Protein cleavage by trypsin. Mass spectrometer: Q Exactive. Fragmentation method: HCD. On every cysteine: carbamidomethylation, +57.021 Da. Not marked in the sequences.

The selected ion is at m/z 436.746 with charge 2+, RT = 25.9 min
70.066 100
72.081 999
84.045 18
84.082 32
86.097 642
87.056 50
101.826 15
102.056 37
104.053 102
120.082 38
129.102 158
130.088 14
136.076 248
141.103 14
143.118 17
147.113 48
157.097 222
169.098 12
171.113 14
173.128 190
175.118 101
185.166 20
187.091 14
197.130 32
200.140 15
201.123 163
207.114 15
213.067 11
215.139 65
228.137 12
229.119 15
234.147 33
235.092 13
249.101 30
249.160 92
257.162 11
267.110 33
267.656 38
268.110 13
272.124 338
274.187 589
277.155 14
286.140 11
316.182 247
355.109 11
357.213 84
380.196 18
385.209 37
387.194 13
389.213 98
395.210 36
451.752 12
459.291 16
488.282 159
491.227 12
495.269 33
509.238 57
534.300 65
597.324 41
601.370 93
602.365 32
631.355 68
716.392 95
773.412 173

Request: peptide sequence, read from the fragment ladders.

The precursor, m/z 436.746 with charge state 2+, has neutral mass 871.477 Da.

With water plus a proton (19.018) as the starting point, the y ladder from the C-terminus reads:
y1 175.118: +156.100 = R
y2 274.187: +99.069 = V
y3 389.213: +115.026 = D
y4 488.282: +99.069 = V
y5 601.370: +113.088 = L/I
y6 716.392: +115.022 = D
y7 773.412: +57.020 = G
Final y -> MH+: 99.07 = V

The b-ion series, read from the N-terminus, with a start of 1.007 (one proton):
b(n) 157.097: +156.090 = possibly R, or G + V
b(n) 272.124: +115.027 = D
b(n) 385.209: +113.085 = L/I

VGDIVDVR matches; calculated mass 871.476 Da. Caveat: nothing in these steps tells L from I.

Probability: 99%
Assigned peaks: 72.081 -> imm V, 86.097 -> imm L/I, 129.102 -> a2+, 157.097 -> b2+, 175.118 -> y1+, 201.123 -> DI-CO internal, 229.119 -> DI internal, 257.162 -> y2-NH3+, 272.124 -> b3+, 274.187 -> y2+, 286.140 -> GDI internal, 357.213 -> a4+, 385.209 -> b4+, 389.213 -> y3+, 488.282 -> y4+, 601.370 -> y5+, 716.392 -> y6+, 773.412 -> y7+